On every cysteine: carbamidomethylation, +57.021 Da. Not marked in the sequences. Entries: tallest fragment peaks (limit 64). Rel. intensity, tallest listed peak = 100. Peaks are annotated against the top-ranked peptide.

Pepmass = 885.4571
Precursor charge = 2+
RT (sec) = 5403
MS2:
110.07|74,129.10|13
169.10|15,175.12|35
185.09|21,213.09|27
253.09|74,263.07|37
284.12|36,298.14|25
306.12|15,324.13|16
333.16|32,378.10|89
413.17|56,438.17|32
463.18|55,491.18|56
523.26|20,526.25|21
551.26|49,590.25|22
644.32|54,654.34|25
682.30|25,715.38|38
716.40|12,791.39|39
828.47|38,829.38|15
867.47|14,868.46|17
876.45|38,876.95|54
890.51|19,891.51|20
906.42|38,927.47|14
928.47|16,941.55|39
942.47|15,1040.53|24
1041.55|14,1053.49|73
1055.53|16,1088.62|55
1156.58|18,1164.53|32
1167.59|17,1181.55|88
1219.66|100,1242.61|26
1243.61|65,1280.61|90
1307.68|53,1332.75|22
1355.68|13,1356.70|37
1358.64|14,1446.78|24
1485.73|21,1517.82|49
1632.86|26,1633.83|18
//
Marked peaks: 1219.66 y10 | 253.09 b2 | 110.07 imm(H) | 1088.62 y9 | 876.95 prec-NH3^2 | 1517.82 y13 | 551.26 b5 | 941.55 y8 | 828.47 y7 | 715.38 y6 | 876.45 prec-H2O^2 | 175.12 y1 | 438.17 b4 | 1632.86 y14 | 682.30 b6 | 1446.78 y12 | 1332.75 y11 | 523.26 a5 | 324.13 b3 | 1055.53 b9 | 306.12 b3-H2O
Rank 1: HDANIMFLIQQANVR, probability 99%
Modifications: none; Precursor mass error: -2.6 ppm; Bonds covered: 10 of 14; Precursor neutral mass: 1768.900 Da; Order not fixed by the main ion series: Q10-V14
Apparently also in the isolation window: M(ox)DDIVQFDFPTDSPK, 2+, precursor 885.90. Ions: 263.07 b2 | 378.10 b3 | 491.18 b4 | 590.25 b5 | 644.32 y6 | 791.39 y7 | 906.42 y8 | 1053.49 y9 | 1181.55 y10 | 1280.61 y11

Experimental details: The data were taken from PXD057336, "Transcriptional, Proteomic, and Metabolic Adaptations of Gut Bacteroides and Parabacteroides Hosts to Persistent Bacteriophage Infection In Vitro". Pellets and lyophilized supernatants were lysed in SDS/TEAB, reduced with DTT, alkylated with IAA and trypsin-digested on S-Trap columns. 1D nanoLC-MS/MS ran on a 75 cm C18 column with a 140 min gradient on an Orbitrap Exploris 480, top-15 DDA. Proteolysis: trypsin. Instrument and fragmentation method: Orbitrap Exploris 480, HCD.